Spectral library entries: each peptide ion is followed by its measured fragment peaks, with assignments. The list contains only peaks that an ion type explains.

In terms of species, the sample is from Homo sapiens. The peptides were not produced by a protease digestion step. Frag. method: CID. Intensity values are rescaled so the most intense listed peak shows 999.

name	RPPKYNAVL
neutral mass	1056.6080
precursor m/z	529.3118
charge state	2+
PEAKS
463.762 ... 999 (b8^2+)
455.250 ... 801 (b8-NH3^2+)
479.308 ... 321 (b4)
254.161 ... 224 (b2)
454.759 ... 208 (b8-H2O^2+)
405.224 ... 159 (b7-H2O^2+)
827.452 ... 128 (b7)
642.371 ... 91 (b5)
756.417 ... 69 (b6)
378.710 ... 66 (b6^2+)
673.366 ... 66 (internal PKYNAV)
414.229 ... 60 (b7^2+)
285.155 ... 47 (internal NAV)
351.212 ... 45 (b3)
Confidence in the match: 0.99

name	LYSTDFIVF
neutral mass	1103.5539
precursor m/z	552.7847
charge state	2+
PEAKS
939.480 ... 999 (b8)
840.411 ... 321 (b7)
727.328 ... 236 (b6)
265.154 ... 144 (y2)
166.086 ... 133 (y1)
378.238 ... 121 (y3)
921.469 ... 106 (b8-H2O)
580.261 ... 69 (b5)
525.305 ... 66 (y4)
822.403 ... 36 (b7-H2O)
213.159 ... 30 (internal IV)
185.164 ... 12 (internal IV-CO)
Confidence in the match: 0.99

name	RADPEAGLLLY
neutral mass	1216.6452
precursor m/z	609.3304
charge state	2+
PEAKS
518.792 ... 999 (b10^2+)
923.492 ... 374 (b9)
462.250 ... 309 (b9^2+)
810.410 ... 112 (b8)
295.164 ... 110 (y2)
1036.576 ... 72 (b10)
408.248 ... 37 (y3)
640.305 ... 29 (b6)
569.265 ... 25 (b5)
649.392 ... 12 (y6)
Confidence in the match: 0.99

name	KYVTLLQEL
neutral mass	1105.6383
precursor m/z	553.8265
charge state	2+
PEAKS
846.507 ... 999 (b7)
718.450 ... 951 (b6)
605.364 ... 916 (b5)
716.417 ... 645 (y6)
502.286 ... 626 (y4)
975.552 ... 552 (b8)
391.233 ... 516 (b3)
488.278 ... 477 (b8^2+)
389.202 ... 398 (y3)
243.133 ... 362 (y2-H2O)
371.191 ... 286 (y3-H2O)
492.281 ... 187 (b4)
261.144 ... 121 (y2)
615.375 ... 121 (y5)
960.533 ... 109 (y8-H2O)
372.175 ... 85 (y3-NH3)
479.274 ... 63 (b8-H2O^2+)
242.149 ... 43 (internal LQ)
258.108 ... 42 (internal QE)
Confidence in the match: 0.99